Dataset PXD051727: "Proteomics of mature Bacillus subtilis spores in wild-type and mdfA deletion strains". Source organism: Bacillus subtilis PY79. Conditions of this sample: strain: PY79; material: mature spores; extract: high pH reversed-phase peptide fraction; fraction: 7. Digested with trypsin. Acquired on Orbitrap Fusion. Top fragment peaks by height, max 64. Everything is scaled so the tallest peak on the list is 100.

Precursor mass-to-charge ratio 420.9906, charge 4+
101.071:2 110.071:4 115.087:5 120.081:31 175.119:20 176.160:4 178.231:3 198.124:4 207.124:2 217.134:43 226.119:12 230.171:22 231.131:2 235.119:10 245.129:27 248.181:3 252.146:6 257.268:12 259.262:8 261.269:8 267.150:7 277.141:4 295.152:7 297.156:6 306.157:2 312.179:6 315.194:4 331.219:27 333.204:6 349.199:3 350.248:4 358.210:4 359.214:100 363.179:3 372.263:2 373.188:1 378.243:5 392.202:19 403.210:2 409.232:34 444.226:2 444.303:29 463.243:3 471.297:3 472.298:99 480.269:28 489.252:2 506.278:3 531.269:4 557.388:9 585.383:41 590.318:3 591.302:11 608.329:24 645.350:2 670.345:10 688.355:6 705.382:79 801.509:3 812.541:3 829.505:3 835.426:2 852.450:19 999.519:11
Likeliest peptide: [TMT6plex]-ELLPFFPQAPHR
Match confidence: near certain
Modifications: a TMT 6/10/11-plex tag on the N-terminus | Formula: C78[13C]4H122N19[15N]O18 | Theoretical neutral mass: 1679.9351 Da | Share of listed intensity explained: 87% | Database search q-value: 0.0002
Annotation: 175.119 y1, 312.179 y2, 409.232 y3, 480.269 y4, 608.329 y5, 705.382 y6, 852.450 y7, 999.519 y8, 359.214 b1, 472.298 b2, 585.383 b3, 829.505 b5, 295.152 y2-17, 392.202 y3-17, 463.243 y4-17, 591.302 y5-17, 688.355 y6-17, 835.426 y7-17, 331.219 a1, 444.303 a2, 557.388 a3, 801.509 a5, 198.124 internal PQ-28, 207.124 internal PH-28, 217.134 internal PF-28, 226.119 internal PQ, 235.119 internal PH, 245.129 internal PF, 297.156 internal PQA, 306.157 internal APH, 373.188 internal FPQ, 444.226 internal FPQA, 471.297 internal LLPF, 489.252 internal PFFP, 531.269 internal PQAPH, 101.071 Imm-Q, 110.071 Imm-H, 120.081 Imm-F, 230.171 cleaved tag